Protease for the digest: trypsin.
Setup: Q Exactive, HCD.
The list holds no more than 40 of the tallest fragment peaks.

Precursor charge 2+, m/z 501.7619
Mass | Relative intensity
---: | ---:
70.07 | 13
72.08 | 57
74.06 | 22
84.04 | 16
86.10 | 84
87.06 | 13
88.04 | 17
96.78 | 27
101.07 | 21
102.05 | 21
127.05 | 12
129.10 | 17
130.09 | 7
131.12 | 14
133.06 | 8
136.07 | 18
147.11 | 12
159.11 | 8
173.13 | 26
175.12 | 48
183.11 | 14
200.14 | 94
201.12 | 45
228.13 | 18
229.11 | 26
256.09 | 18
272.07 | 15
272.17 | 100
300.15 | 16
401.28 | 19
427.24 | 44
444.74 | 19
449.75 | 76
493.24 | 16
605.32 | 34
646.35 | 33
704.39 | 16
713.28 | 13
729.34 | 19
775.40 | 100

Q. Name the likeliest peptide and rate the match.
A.
- NLEDDLKR - 95%

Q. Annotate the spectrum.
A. y1 175.12, y5 646.35, y6 775.40, y7²⁺ 444.74, b2 228.13, a1 87.06, a2 200.14, precursor-NH3²⁺ 493.24, imm E-H2O 84.04, imm L/I 86.10, imm D 88.04, imm E 102.05

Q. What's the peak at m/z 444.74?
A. Identity of m/z 444.74: y7²⁺ - the last 7 residues (LEDDLKR), charge 2+.

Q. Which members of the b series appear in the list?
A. b2.